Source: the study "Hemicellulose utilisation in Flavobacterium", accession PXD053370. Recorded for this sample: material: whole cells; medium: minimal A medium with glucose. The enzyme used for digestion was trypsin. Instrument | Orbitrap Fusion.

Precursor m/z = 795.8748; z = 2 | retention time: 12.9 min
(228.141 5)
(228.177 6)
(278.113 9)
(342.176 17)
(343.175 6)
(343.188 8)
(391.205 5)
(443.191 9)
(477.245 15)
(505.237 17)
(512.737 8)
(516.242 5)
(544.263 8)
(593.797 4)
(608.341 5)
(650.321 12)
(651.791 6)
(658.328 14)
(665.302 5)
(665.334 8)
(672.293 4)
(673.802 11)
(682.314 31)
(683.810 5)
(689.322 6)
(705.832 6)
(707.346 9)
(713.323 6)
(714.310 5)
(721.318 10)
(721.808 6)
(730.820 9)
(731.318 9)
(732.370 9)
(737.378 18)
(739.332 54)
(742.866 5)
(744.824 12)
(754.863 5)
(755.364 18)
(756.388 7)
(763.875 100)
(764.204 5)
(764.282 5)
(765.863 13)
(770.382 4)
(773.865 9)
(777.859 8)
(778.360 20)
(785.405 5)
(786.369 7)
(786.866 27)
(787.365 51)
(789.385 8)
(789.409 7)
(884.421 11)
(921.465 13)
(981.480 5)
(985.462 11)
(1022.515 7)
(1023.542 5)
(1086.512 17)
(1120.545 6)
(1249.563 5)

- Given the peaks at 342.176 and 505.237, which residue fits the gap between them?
  Subtraction gives 163.061, which matches the residue mass of tyrosine (Y) (163.063).

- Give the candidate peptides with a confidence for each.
  - INNYTTM[Oxidation]ESM[Oxidation]VKK: 99%

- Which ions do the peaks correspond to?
  763.88 is p-CH4SO^2+, 739.33 is y12^2+, 787.37 is p-NH3^2+, 682.31 is y11^2+, 786.87 is p-H2O^2+, 737.38 is y6, 342.18 is b3, 505.24 is b4, 1086.51 is y9, 477.25 is a4, 921.47 is y8-CH4SO, 985.46 is y8, 673.80 is y11-NH3^2+, 884.42 is y7, 731.32 is y12-NH3^2+ isotope, 730.82 is y12-NH3^2+, 1022.52 is y9-CH4SO, 689.32 is b6-H2O, 1249.56 is y10, 608.34 is y5, 714.31 is b12-NH3^2+

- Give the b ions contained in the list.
  b3 and b4.

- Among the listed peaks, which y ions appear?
  y5, y6, y7, y8, y9, y10, y11 and y12.